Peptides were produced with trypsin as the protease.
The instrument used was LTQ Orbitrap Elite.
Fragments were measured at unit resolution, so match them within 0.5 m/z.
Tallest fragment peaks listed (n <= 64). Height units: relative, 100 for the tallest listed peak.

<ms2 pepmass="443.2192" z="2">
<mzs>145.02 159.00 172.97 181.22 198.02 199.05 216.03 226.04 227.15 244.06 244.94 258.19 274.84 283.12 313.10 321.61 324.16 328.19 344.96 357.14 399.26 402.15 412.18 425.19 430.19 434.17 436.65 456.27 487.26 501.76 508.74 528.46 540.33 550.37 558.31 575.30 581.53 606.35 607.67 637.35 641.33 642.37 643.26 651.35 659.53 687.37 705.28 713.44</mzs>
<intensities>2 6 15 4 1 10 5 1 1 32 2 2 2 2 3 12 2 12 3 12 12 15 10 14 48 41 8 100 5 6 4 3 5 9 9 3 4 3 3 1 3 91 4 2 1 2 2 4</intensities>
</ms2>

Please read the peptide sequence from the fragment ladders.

The precursor at m/z 443.2192, charge 2+, has a neutral mass of 884.424 Da.

y series, read from the C-terminus, beginning at water plus a proton (19.018):
y? 181.22: +162.20 = a stretch that the mass alone does not identify
y? 328.19: +146.97 = F
y? 399.26: +71.07 = A
y? 456.27: +57.01 = G
y? 642.37: +186.10 = W
y? 713.44: +71.07 = A
From the last y ion to the intact peptide (MH+): 171.99 = maybe A + T, or D + G; order not shown

b ladder, starting at 1.007 for a proton, read from the N-terminus:
b2 172.97: +171.96 = maybe A + T, or D + G; order not shown
b3 244.06: +71.09 = A
b4 430.19: +186.13 = W
b5 487.26: +57.07 = G
b6 558.31: +71.05 = A
b7 705.28: +146.97 = F
Taking water and the last b ion from MH+ leaves 162.14 = a stretch that the mass alone does not identify

Reading, N- to C-terminus: [171.96 Da]AWGAF[162.20 Da] (unresolved stretches are given as masses).

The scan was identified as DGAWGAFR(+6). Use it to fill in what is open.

- DG: calculated 172.048, observed 171.96
- R(+6): calculated 162.121, observed 162.20
The peptide's calculated mass is 884.424 Da.

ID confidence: 0.99
Fragment ions: a2 145.02; imm. W 159.00; b2 172.97; y1 181.22; a3 216.03; b3 244.06; y5 2+ 321.61; y2 328.19; y6 2+ 357.14; y3 399.26; a4 402.15; b4-H2O 412.18; b4 430.19; precursor-H2O 2+ 434.17; y4 456.27; b5 487.26; b6-H2O 540.33; b6 558.31; y5 642.37; y5 13C 643.26; b7 705.28; y6 713.44